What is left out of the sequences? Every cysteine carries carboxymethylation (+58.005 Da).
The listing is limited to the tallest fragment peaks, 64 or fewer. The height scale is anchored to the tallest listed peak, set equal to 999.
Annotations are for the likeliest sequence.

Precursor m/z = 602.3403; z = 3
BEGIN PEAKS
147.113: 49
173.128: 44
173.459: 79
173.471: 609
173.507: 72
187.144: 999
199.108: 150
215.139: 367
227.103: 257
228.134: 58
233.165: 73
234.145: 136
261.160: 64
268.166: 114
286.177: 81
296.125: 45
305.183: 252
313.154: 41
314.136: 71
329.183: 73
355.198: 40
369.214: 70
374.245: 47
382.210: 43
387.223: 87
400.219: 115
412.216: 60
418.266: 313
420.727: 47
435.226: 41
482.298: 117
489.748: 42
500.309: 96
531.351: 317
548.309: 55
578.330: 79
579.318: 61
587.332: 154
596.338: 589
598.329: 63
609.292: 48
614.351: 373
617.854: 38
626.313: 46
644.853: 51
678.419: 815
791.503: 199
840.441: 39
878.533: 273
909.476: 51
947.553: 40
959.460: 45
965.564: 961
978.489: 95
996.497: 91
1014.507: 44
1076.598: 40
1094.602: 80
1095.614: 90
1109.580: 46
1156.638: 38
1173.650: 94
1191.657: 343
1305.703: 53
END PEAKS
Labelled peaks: y1 +K at 147.11, y2 +S at 234.15, y3 +A at 305.18, y4 +I at 418.27, y5 +I at 531.35, y6 +F at 678.42, y7 +L at 791.50, y8 +S at 878.53, y9 +S at 965.56, y10 +E at 1094.60, y11 +P at 1191.66, y11++ at 596.34, y12 +N at 1305.70, b2 +TL at 215.14, b3 +A at 286.18, b4 +T at 387.22, b5 +L at 500.31, b6 +N at 614.35, b8 +PE at 840.44, b10 +SS at 1014.51, y9-H2O at 947.55, y10-H2O at 1076.60, y11-H2O at 1173.65, y11-H2O++ at 587.33, b3-H2O at 268.17, b4-H2O at 369.21, b5-H2O at 482.30, b9-H2O at 909.48, b10-H2O at 996.50, b11-H2O at 1109.58, a2 at 187.14, int. PE-CO at 199.11, int. PE at 227.10, int. LN at 228.13, int. LF-CO at 233.17, int. LF at 261.16, int. PES-H2O at 296.13, int. PES at 314.14, int. TLN at 329.18, int. LFI at 374.25, int. ATLN at 400.22, int. SSLF at 435.23, y10 13C at 1095.61
Possible peptides: {"TLATLNPESSLFIIASK": "99%"}
Calculated mass: 1803.9982 Da
Residues the ladder does not order: T1-L2

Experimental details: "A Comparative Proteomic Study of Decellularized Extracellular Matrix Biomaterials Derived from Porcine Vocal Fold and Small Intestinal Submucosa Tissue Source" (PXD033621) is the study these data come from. The sample was prepared from Sus scrofa. Sample conditions: material: vocal fold; treatment: native (not decellularized). For digestion, trypsin was used. Acquisition was done on Orbitrap Fusion.